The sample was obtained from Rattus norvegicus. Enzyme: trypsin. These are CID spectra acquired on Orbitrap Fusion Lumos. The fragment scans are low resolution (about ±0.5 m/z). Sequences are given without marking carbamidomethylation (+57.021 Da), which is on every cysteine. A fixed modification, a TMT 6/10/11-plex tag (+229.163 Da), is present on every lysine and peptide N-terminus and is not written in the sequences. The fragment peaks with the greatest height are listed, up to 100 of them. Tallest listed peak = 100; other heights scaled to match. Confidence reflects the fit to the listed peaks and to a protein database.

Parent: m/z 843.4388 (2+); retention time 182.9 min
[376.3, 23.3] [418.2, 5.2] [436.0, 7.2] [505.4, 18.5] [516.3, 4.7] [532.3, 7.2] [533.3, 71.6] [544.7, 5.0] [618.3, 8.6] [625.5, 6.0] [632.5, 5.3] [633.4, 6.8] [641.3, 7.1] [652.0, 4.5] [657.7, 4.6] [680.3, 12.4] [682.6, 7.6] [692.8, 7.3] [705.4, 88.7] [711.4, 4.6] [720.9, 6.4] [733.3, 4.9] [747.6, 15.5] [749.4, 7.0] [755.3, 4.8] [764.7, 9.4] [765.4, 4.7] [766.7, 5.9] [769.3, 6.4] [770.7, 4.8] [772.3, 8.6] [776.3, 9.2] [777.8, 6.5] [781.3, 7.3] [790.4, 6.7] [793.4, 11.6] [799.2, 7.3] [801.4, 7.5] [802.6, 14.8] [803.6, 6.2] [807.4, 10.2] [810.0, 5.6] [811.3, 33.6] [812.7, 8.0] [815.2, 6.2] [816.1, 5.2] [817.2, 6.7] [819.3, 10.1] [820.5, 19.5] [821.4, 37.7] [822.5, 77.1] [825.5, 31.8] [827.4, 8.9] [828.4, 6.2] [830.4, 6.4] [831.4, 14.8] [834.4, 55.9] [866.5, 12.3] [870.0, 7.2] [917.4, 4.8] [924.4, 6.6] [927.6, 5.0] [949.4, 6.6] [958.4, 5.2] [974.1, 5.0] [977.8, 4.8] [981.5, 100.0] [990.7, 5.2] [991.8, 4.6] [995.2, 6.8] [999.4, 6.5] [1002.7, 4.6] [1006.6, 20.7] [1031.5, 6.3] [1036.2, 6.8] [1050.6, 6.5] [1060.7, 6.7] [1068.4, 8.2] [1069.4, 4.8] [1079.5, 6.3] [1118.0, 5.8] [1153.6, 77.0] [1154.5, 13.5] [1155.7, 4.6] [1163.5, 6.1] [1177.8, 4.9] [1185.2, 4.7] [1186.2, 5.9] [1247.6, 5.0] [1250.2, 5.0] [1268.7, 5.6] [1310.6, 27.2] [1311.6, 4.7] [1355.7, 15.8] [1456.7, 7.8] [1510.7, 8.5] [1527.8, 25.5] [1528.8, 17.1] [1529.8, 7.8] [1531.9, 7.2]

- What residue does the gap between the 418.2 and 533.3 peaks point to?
  The gap is 115.1, which matches aspartate (D), residue mass 115.0.

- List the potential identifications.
  TSDFWDSLEK
Match confidence: 0.99

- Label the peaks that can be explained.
  * 981.5 = b6
* 705.4 = y4
* 1153.6 = y7
* 533.3 = b3
* 834.4 = parent-H2O 2+
* 1310.6 = b9
* 376.3 = y1
* 1006.6 = y6
* 820.5 = y5
* 505.4 = y2 or a3
* 1355.7 = y9
* 1154.5 = y7 isotope
* 680.3 = b4
* 866.5 = b5
* 618.3 = y3
* 1068.4 = b7
* 1050.6 = b7-H2O
* 1163.5 = b8-H2O
* 1268.7 = y8
* 418.2 = b2
* 1069.4 = b7 isotope
* 1311.6 = b9 isotope

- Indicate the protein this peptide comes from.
  Glutamyl aminopeptidase (Enpep, P50123), residues 508 to 517; it is shared, with other genes numbering 1.

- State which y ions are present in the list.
  y1, y3, y4, y5, y6, y7, y8 and y9.

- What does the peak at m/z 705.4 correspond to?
  The identity of the m/z 705.4 peak is y4: the last 4 residues (SLEK), charge 1+.

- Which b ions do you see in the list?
  b2, b3, b4, b5, b6, b7 and b9.